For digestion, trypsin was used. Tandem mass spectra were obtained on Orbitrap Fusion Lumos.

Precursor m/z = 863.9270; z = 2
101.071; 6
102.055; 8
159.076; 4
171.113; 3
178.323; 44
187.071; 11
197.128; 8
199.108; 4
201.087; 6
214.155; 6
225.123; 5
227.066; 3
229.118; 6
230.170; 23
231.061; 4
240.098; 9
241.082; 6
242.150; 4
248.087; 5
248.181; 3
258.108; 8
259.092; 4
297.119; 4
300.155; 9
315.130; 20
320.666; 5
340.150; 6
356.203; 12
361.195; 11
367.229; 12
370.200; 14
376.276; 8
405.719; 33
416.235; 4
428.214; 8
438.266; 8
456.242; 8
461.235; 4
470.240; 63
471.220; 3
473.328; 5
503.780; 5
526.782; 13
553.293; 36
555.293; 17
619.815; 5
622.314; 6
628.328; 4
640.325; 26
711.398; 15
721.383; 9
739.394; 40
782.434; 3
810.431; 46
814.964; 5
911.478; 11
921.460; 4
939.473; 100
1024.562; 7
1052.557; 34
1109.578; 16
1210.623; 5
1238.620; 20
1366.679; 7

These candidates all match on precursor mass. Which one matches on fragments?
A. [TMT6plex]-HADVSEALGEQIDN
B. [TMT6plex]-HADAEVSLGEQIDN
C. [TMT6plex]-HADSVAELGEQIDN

Choice C, [TMT6plex]-HADSVAELGEQIDN. Looking at matched b and y ions, we get 14 for A, 13 for B and 16 for C.

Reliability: 0.99
Peak assignments: Q immonium 101.071 | E immonium 102.055 | int. AD-CO 159.076 | int. VA 171.113 | int. AD 187.071 | int. AE 201.087 | int. QI-CO 214.155 | int. ID 229.118 | tag ion 230.170 | y2-NH3 231.061 | int. EQ-H2O 240.098 | int. QI 242.150 | y2 248.087 | int. EQ 258.108 | int. GEQ-H2O 297.119 | int. VAE 300.155 | int. GEQ 315.130 | b1 367.229 | int. LGEQ 428.214 | b2 438.266 | b7-H2O 2+ 461.235 | b7 2+ 470.240 | y4-H2O 471.220 | b8 2+ 526.782 | b3 553.293 | b9 2+ 555.293 | b10 2+ 619.815 | b4-H2O 622.314 | b4 640.325 | a5 711.398 | b5-H2O 721.383 | b5 739.394 | a6 782.434 | b6 810.431 | a7 911.478 | b7-H2O 921.460 | b7 939.473 | a8 1024.562 | b8 1052.557 | b9 1109.578 | a10 1210.623 | b10 1238.620 | b11 1366.679